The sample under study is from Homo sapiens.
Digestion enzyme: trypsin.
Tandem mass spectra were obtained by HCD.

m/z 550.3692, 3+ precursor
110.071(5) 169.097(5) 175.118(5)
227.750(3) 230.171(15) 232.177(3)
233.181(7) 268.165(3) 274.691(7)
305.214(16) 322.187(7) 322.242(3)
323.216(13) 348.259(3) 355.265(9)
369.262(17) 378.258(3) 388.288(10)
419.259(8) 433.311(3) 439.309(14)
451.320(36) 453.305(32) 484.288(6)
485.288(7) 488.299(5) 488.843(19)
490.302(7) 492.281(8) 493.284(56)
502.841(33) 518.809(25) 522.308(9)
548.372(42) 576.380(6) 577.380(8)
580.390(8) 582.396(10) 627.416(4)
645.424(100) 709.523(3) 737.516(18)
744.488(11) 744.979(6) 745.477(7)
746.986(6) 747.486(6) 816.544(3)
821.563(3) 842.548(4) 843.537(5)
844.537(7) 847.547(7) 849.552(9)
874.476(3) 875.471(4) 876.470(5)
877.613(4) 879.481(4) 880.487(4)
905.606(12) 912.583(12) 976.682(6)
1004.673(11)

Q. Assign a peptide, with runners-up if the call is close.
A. (tmtpro)-K(tmtpro)PAVPPK(tmtpro)
Probability correct: 98%
Other candidates: none close

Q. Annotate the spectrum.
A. 169.097 [internal-PA]; 268.165 [internal-PAV]; 274.691 [y2²⁺]; 305.214 [intact tag]; 323.216 [y3²⁺]; 369.262 [b1²⁺]; 433.311 [y1-H2O]; 451.320 [y1]; 453.305 [b3²⁺]; 502.841 [b4²⁺]; 548.372 [y2]; 627.416 [y3-H2O]; 645.424 [y3]; 709.523 [a1]; 737.516 [b1]; 744.488 [y4]; 877.613 [a3]; 905.606 [b3]; 912.583 [y6]; 976.682 [a4]; 1004.673 [b4]

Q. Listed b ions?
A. b1, b3 and b4.